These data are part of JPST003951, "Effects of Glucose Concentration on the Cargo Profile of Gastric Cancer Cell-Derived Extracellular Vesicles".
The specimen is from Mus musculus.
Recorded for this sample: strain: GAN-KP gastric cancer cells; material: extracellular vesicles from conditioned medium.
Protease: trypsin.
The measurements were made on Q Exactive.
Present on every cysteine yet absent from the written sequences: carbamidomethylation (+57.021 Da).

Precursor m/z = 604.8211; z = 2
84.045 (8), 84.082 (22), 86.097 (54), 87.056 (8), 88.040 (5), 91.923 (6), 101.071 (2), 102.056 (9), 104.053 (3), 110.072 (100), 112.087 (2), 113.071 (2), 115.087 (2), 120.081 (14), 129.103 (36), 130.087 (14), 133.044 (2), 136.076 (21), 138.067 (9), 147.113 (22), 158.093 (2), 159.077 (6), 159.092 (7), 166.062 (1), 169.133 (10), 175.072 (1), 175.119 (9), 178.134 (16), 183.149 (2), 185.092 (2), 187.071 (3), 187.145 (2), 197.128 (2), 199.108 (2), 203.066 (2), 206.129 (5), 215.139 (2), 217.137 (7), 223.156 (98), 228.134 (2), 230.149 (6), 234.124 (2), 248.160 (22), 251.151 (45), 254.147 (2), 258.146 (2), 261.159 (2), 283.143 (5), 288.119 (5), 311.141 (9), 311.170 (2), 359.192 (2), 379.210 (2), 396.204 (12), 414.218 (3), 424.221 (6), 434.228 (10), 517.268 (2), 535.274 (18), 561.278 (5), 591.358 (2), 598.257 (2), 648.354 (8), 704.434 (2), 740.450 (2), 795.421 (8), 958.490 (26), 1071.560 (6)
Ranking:
#1 HIYFITGETK - high, 99%
Modified residues: none
Elemental formula: C57H85N13O16
Error: +3.2 ppm
Bond coverage: 8 of 9
Protein match: Heat shock protein HSP 90-alpha (Hsp90aa1, P07901)
Position in protein: 491-500
Observed mass: 1207.628 Da
Residues whose order the peaks leave open: G7-E8
Peak annotations:
84.045: E-H2O immonium
84.082: K-NH3 immonium
86.097: L/I immonium
102.056: E immonium
110.072: H immonium
120.081: F immonium
129.103: y1-H2O
130.087: y1-NH3
136.076: Y immonium
147.113: y1
159.077: internal TG
187.071: internal GE
187.145: internal IT-CO
197.128: internal IT-H2O
215.139: internal IT
223.156: a2
230.149: y2-H2O
248.160: y2
251.151: b2
261.159: internal FI
283.143: internal YF-CO
288.119: internal TGE
311.141: internal YF
359.192: y3-H2O
379.210: b6-H2O(2+)
396.204: b3-H2O
414.218: b3
424.221: internal IYF
434.228: y4
517.268: y5-H2O
535.274: y5
561.278: b4
648.354: y6
795.421: y7
958.490: y8
1071.560: y9